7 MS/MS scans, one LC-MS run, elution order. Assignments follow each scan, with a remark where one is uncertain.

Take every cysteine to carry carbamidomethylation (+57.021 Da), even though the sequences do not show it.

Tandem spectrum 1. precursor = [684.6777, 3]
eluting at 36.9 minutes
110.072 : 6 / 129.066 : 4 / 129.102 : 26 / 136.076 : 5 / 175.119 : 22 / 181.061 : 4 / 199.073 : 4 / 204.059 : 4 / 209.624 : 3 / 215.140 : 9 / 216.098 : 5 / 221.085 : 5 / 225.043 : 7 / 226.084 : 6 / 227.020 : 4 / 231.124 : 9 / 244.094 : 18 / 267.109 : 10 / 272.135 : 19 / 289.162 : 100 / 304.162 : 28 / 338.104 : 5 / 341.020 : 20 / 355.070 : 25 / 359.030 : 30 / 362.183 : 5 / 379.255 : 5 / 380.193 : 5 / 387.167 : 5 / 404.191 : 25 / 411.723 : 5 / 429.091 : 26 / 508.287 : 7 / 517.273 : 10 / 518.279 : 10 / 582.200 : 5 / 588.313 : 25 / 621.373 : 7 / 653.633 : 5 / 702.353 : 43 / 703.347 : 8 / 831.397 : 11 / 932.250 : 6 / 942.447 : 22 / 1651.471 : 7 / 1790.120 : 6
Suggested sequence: IKHEIINEDQENAIDNR as its M+1 isotope
Assignment confidence: very likely
Modified residues: none | Measured neutral mass: 2051.011 Da (M+1 peak)
Marked peaks: 175.119 y1, 289.162 y2, 404.191 y3, 517.273 y4, 588.313 y5, 702.353 y6, 831.397 y7, 508.287 b4, 621.373 b5, 272.135 y2-NH3, 387.167 y3-NH3, 216.098 int(NE-CO), 226.084 int(NE-H2O), 244.094 int(NE), 267.109 int(HE), 362.183 int(HEI-H2O), 380.193 int(HEI), 110.072 imm H, 518.279 y4 13C

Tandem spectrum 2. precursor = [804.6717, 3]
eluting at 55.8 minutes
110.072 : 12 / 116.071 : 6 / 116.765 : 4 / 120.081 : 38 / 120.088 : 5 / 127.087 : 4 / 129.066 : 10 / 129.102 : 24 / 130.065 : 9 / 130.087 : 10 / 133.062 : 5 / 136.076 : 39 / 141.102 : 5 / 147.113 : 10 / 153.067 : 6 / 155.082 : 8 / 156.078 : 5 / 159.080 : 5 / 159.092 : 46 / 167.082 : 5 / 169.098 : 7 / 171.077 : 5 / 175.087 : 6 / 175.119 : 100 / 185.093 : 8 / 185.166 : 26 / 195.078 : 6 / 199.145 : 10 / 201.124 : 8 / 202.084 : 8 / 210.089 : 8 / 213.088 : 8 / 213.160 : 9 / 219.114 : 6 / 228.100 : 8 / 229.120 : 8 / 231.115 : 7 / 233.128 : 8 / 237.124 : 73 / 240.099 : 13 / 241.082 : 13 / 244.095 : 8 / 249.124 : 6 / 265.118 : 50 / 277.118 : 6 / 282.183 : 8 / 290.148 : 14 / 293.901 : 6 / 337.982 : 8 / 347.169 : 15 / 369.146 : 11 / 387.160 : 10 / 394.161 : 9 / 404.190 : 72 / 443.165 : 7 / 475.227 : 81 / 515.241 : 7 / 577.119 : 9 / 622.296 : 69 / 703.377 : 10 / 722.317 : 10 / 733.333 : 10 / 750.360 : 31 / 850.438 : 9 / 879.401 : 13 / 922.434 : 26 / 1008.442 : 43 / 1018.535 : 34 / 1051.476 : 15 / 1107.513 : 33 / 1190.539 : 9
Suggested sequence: TYMSENAMGSTMVEEQFAGGDR as its M+1 isotope
Assignment confidence: very likely
Modified residues: none | Measured neutral mass: 2410.993 Da (M+1 peak)
Marked peaks: 175.119 y1, 290.148 y2, 347.169 y3, 404.190 y4, 475.227 y5, 622.296 y6, 750.360 y7, 879.401 y8, 1008.442 y9, 1107.513 y10, 265.118 b2, 387.160 y4-NH3, 733.333 y7-NH3, 237.124 a2, 129.066 int(AG), 201.124 int(VE-CO), 219.114 int(FA), 229.120 int(VE), 231.115 int(MV), 244.095 int(EN), 120.081 imm F, 136.076 imm Y

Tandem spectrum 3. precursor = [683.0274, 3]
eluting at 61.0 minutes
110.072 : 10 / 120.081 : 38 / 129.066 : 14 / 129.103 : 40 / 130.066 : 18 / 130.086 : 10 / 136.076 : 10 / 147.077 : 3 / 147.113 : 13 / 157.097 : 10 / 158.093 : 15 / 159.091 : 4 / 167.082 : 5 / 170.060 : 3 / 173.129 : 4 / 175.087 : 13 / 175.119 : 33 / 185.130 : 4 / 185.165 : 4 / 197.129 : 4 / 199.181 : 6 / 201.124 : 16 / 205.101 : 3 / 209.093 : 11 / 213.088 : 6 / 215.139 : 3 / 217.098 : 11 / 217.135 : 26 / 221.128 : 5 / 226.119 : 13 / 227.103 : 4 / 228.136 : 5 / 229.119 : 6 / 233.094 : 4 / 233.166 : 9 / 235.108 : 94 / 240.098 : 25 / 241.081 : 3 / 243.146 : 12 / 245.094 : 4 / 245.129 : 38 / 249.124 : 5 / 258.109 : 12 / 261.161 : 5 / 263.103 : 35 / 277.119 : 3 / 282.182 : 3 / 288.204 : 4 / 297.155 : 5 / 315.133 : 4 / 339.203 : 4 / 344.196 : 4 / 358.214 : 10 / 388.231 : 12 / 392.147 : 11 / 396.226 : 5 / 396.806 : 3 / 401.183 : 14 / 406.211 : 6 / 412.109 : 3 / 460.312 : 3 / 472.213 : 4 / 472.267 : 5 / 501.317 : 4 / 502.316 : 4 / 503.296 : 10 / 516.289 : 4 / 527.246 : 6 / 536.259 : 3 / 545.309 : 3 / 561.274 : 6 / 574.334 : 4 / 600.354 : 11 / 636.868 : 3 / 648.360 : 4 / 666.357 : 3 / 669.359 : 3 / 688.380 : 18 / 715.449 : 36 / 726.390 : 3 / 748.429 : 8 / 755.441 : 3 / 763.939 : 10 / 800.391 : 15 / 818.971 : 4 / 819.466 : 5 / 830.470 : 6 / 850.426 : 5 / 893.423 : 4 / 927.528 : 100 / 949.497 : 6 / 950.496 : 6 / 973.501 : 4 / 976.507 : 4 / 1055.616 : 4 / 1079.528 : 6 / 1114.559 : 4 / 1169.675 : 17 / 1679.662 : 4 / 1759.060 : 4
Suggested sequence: DFEQPFINKPDTLLVNR as its M+1 isotope
Assignment confidence: very likely
Modified residues: none | Measured neutral mass: 2046.060 Da (M+1 peak)
Marked peaks: 175.119 y1, 388.231 y3, 501.317 y4, 715.449 y6, 830.470 y7, 927.528 y8, 1055.616 y9, 1169.675 y10, 763.939 y13++, 263.103 b2, 392.147 b3, 158.093 y1-NH3, 818.971 y14-H2O++, 819.466 y14-NH3++, 245.094 b2-H2O, 235.108 a2, 197.129 int(TL-H2O), 213.088 int(PD), 215.139 int(TL), 217.135 int(PF-CO), 226.119 int(QP), 228.136 int(IN), 233.166 int(FI-CO), 240.098 int(EQ-H2O), 243.146 int(NK), 245.129 int(PF), 249.124 int(FE-CO), 258.109 int(EQ), 261.161 int(FI), 277.119 int(FE), 358.214 int(PFI), 503.296 int(FINK), 600.354 int(PFINK), 120.081 imm F, 502.316 y4 13C

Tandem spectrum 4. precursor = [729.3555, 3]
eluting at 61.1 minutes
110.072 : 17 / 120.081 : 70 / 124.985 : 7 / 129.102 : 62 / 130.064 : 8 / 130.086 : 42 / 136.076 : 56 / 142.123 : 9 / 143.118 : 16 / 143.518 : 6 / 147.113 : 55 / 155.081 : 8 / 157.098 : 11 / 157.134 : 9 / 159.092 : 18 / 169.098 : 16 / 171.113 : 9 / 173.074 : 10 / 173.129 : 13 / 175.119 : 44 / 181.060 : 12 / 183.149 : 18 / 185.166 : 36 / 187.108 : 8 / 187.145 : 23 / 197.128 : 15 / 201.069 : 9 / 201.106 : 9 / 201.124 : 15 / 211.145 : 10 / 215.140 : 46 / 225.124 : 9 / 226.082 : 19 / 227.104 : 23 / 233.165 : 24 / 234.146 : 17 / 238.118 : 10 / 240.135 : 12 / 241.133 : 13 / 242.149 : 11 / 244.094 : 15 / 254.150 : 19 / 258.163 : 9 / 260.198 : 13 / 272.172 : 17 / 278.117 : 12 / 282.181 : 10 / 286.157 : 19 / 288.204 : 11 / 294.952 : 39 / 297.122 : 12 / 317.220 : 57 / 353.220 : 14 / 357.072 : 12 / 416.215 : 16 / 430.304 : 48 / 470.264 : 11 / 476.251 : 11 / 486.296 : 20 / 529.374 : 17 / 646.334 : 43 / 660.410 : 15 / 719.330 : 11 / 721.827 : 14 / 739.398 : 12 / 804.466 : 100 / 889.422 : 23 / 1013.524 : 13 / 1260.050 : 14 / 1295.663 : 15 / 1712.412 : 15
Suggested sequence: LTGSYNTMVGN(deam)NEGSMVLGLK
Assignment confidence: toss-up
Other possibilities: LTGSYNTMVGNN(deam)EGSMVLGLK - long shot; LTGSYN(deam)TMVGNNEGSMVLGLK - long shot
The site of the modification is ambiguous.
Measured neutral mass: 2185.045 Da
Marked peaks for the first candidate: 147.113 y1, 260.198 y2, 317.220 y3, 430.304 y4, 529.374 y5, 660.410 y6, 804.466 y8, 215.140 b2, 129.102 y1-H2O, 130.086 y1-NH3, 197.128 b2-H2O, 254.150 b3-H2O, 187.145 a2, 136.076 imm Y

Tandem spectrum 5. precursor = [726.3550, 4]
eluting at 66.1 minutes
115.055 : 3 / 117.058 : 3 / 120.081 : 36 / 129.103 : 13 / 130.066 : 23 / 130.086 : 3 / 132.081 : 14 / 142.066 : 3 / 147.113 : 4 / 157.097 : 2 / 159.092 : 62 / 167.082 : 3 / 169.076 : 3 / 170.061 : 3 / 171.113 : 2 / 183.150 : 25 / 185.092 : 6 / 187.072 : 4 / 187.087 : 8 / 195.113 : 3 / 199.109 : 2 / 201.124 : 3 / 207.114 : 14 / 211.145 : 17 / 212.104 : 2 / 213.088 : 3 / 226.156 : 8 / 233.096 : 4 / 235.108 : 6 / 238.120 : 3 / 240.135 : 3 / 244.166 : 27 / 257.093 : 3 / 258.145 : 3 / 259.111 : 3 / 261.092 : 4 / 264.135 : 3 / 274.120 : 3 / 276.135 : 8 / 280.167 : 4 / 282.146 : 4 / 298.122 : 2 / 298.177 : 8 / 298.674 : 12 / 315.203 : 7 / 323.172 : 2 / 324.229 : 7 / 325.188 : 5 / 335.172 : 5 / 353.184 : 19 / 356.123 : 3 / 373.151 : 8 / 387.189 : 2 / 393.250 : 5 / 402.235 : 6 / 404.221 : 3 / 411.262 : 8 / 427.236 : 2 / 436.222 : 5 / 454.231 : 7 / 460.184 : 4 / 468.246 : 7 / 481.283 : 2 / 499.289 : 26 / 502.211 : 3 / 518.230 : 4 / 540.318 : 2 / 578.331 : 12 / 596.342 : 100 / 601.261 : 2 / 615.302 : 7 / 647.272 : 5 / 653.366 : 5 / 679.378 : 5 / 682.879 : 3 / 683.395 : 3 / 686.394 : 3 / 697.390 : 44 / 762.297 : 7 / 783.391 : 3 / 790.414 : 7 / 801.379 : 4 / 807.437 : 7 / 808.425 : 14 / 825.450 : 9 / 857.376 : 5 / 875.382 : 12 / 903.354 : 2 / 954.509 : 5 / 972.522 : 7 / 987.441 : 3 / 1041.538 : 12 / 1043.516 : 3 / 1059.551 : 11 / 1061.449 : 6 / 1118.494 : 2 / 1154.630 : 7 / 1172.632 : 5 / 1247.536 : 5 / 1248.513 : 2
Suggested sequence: MEKEEDLWGEWSPILSFQTPPSAPK
Assignment confidence: near certain
Modified residues: none | Measured neutral mass: 2901.391 Da
Marked peaks: 147.113 y1, 244.166 y2, 315.203 y3, 402.235 y4, 499.289 y5, 596.342 y6, 298.674 y6++, 697.390 y7, 825.450 y8, 972.522 y9, 1059.551 y10, 1172.632 y11, 261.092 b2, 518.230 b4, 647.272 b5, 762.297 b6, 875.382 b7, 1118.494 b9, 1247.536 b10, 129.103 y1-H2O, 130.086 y1-NH3, 226.156 y2-H2O, 298.177 y3-NH3, 481.283 y5-H2O, 578.331 y6-H2O, 679.378 y7-H2O, 807.437 y8-H2O, 808.425 y8-NH3, 404.221 y8-H2O++, 954.509 y9-H2O, 1041.538 y10-H2O, 1154.630 y11-H2O, 682.879 y13-H2O++, 857.376 b7-H2O, 233.096 a2, 157.097 int(SP-CO), 167.082 int(SP-H2O), 171.113 int(TP-CO), 183.150 int(PI-CO), 185.092 int(SP), 187.072 int(GE), 195.113 int(PP), 199.109 int(TP), 201.124 int(LS), 207.114 int(SF-CO), 211.145 int(PI), 235.108 int(SF), 240.135 int(EK-H2O), 258.145 int(EK), 264.135 int(PPS-H2O), 274.120 int(WS), 276.135 int(FQ), 282.146 int(PPS), 324.229 int(PIL), 353.184 int(PPSA), 373.151 int(WGE), 387.189 int(EKE), 411.262 int(SPIL), 460.184 int(GEWS), 686.394 int(PILSFQ), 120.081 imm F, 159.092 imm W

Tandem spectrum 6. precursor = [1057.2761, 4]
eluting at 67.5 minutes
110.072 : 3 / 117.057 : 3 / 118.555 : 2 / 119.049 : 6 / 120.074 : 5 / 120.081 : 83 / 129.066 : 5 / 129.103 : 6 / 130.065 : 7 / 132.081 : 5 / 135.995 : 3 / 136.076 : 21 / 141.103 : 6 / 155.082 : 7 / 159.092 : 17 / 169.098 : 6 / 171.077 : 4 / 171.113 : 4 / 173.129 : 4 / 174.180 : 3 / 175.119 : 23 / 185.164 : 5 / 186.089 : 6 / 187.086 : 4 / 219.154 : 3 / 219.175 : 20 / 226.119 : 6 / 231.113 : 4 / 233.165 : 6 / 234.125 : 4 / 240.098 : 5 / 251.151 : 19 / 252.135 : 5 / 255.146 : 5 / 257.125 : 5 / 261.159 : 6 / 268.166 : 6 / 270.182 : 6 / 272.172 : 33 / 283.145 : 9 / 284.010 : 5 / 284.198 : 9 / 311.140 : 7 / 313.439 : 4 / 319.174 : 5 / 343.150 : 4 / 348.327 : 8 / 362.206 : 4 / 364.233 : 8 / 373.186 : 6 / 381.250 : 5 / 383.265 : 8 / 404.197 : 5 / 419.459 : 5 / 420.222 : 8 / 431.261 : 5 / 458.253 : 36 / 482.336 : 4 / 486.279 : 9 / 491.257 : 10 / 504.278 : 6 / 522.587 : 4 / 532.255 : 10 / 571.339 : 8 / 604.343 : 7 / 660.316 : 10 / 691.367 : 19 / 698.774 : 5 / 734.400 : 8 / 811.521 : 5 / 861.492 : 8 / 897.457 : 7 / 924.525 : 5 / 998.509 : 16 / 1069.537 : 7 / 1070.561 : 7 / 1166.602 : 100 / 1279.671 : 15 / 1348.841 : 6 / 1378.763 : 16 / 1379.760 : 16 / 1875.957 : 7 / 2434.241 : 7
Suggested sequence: AGQQFQYDDSGNTFFYFLTSFVGLIVIPATYYLWPR as its M+1 isotope
Assignment confidence: very likely
Modified residues: none | Measured neutral mass: 4225.075 Da (M+1 peak)
Marked peaks: 175.119 y1, 272.172 y2, 458.253 y3, 571.339 y4, 734.400 y5, 897.457 y6, 998.509 y7, 1069.537 y8, 1166.602 y9, 1279.671 y10, 1378.763 y11, 129.066 b2, 257.125 b3, 532.255 b5, 660.316 b6, 255.146 y2-NH3, 240.098 b3-NH3, 141.103 int(PA-CO), 169.098 int(PA), 171.113 int(GL), 186.089 int(GQ), 233.165 int(FL-CO), 261.159 int(FL), 270.182 int(VGL), 283.145 int(FY-CO), 284.198 int(GLI), 311.140 int(FY), 362.206 int(FLT), 381.250 int(VIPA), 383.265 int(VGLI), 120.081 imm F, 136.076 imm Y, 159.092 imm W, 1379.760 y11 13C

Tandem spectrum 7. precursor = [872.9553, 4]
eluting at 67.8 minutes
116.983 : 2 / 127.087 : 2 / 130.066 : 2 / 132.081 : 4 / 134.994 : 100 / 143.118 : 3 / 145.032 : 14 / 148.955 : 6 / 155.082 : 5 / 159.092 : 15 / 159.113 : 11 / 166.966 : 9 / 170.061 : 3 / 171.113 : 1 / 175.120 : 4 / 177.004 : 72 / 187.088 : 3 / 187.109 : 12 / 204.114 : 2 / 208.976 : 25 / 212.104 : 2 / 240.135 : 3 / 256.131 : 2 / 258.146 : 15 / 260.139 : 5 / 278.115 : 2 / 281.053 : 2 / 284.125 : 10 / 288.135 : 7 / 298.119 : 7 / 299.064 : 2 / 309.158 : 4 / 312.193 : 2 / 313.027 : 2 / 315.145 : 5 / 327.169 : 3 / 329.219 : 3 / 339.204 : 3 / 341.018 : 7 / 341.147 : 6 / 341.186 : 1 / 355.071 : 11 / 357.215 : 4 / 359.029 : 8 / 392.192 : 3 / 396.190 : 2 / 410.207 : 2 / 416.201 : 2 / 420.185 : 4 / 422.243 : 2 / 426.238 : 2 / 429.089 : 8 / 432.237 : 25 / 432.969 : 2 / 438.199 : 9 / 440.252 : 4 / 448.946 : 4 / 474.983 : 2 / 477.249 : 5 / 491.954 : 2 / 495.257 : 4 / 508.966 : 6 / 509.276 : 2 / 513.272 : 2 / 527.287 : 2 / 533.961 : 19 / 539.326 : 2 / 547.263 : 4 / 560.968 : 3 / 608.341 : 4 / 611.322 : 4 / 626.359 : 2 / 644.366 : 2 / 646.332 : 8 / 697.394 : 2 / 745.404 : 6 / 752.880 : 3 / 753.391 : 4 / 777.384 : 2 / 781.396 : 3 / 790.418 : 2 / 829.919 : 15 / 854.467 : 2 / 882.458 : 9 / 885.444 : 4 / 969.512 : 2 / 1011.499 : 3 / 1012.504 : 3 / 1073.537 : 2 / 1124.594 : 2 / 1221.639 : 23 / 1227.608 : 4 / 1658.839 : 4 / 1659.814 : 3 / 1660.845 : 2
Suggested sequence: SVAVSSIAGSTELLVTWQPGPGEPLEHVVDWAR as its M+1 isotope
Assignment confidence: very likely
Modified residues: none | Measured neutral mass: 3487.792 Da (M+1 peak)
Marked peaks: 175.120 y1, 432.237 y3, 547.263 y4, 646.332 y5, 745.404 y6, 882.458 y7, 1011.499 y8, 1124.594 y9, 1221.639 y10, 611.322 y10++, 752.880 y13++, 781.396 y14++, 1658.839 y15, 829.919 y15++, 187.109 b2, 258.146 b3, 357.215 b4, 644.366 b7, 885.444 y16-NH3++, 240.135 b3-H2O, 339.204 b4-H2O, 426.238 b5-H2O, 513.272 b6-H2O, 626.359 b7-H2O, 697.394 b8-H2O, 159.113 a2, 329.219 a4, 212.104 int(GPG), 284.125 int(PGE), 309.158 int(PGPG), 341.147 int(GPGE), 438.199 int(PGPGE), 477.249 int(PLEH), 159.092 imm W, 1012.504 y8 13C

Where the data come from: The sample originates from Homo sapiens. Protease for the digest: trypsin. Fragmentation type: HCD.